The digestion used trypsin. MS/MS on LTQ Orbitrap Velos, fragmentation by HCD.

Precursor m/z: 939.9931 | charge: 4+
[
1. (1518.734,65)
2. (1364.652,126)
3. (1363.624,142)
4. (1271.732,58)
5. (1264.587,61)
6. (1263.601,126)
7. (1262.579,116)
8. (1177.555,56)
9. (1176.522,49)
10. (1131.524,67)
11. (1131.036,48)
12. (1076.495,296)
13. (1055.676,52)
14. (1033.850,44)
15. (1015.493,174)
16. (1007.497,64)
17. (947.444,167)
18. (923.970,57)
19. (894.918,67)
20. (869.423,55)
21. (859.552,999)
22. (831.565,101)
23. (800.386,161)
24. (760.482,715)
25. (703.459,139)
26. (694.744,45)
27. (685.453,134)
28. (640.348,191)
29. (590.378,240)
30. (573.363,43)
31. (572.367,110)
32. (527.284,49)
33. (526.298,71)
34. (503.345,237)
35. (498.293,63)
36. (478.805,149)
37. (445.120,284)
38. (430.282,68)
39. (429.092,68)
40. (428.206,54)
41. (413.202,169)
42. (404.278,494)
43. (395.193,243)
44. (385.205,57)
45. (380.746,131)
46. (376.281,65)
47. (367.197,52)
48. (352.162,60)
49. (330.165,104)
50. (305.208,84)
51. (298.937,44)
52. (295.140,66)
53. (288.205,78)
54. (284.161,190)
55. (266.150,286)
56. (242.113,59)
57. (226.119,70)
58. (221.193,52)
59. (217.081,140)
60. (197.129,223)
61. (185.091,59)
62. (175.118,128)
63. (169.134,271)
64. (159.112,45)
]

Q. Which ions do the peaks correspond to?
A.
mz,ion
859.552,b6
760.482,b5
404.278,b1
1076.495,y9
266.150,int(PVS-H2O)
169.134,int(VP-CO)
590.378,b3
503.345,b2
197.129,int(VP)
640.348,y6
284.161,int(PVS)
1015.493,y20^2
413.202,int(PVSE)
947.444,y8
800.386,y7
1363.624,y12
217.081,int(SE)
703.459,b4
685.453,b4-H2O
175.118,y1
1263.601,y11+i
1262.579,y11
572.367,b3-H2O
330.165,int(SEL)
831.565,a6
305.208,cleaved tag
288.205,y2
526.298,y4
226.119,int(GPA)
894.918,y17^2
376.281,a1
1518.734,y30-H2O^2
1264.587,y11+2i
242.113,int(PSG)
185.091,int(PS)
1271.732,b10
1055.676,b8
527.284,int(PAGSLT)
573.363,b3-H2O+i

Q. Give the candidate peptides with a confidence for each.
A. (itraq8)-VVSIGVPVSELLDDPSGPAGSLTSVEFC(cam)GGTHLR 0.99

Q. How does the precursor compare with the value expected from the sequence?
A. Error +2.3 ppm vs. calculated m/z 939.9910.

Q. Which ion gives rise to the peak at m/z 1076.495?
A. That peak, m/z 1076.495, is y9: the last 9 residues (EFCGGTHLR), charge 1+.

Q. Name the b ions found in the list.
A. b1, b2, b3, b4, b5, b6, b8 and b10.